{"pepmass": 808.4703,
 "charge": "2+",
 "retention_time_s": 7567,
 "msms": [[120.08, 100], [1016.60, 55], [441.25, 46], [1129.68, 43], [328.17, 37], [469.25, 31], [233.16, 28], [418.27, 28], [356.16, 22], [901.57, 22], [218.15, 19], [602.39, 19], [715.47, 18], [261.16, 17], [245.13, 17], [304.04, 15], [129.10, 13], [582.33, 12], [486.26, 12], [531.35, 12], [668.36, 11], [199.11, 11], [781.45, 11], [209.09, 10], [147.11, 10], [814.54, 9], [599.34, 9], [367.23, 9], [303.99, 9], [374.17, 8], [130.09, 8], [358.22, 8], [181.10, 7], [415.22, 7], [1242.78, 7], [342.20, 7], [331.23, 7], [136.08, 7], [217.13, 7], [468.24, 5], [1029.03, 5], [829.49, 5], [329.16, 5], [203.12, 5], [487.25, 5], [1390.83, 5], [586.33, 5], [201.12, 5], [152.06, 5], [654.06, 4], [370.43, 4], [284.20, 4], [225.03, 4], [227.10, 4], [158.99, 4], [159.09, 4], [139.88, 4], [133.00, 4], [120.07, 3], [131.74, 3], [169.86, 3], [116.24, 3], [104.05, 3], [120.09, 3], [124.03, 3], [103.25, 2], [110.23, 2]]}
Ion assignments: 147.11 -> y1+, 218.15 -> y2+, 331.23 -> y3+, 418.27 -> y4+, 531.35 -> y5+, 602.39 -> y6+, 715.47 -> y7+, 814.54 -> y8+, 901.57 -> y9+, 1016.60 -> y10+, 1129.68 -> y11+, 1242.78 -> y12+, 227.10 -> b2+, 374.17 -> b3+, 487.25 -> b4+, 129.10 -> y1-H2O+, 130.09 -> y1-NH3+, 201.12 -> y2-NH3+, 209.09 -> b2-H2O+, 356.16 -> b3-H2O+, 469.25 -> b4-H2O+, 582.33 -> b5-H2O+, 199.11 -> a2+, 217.13 -> int(PF-CO), 233.16 -> int(FL-CO), 245.13 -> int(PF), 261.16 -> int(FL), 284.20 -> int(VIA), 342.20 -> int(LLD), 358.22 -> int(PFL), 415.22 -> int(LDSV), 586.33 -> int(PFLLD), 120.08 -> immonium F
Leading candidate: EPFLLDSVIALSIAK (99%)
Modified residues: none | Matched intensity: 69% | Cleavages seen: 13 of 14 | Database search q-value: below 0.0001 | From protein: UDP-N-acetylmuramoylalanine--D-glutamate ligase (murD, A0AAI8MGZ9) | Location: 244-258 | Species: Helicobacter cinaedi | Neutral mass: 1614.926 Da

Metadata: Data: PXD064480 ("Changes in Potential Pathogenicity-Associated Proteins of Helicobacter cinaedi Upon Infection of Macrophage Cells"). This sample is of Helicobacter cinaedi CCUG 18818 = ATCC BAA-847 origin. Cleaved with trypsin. Data acquired on Q Exactive HF.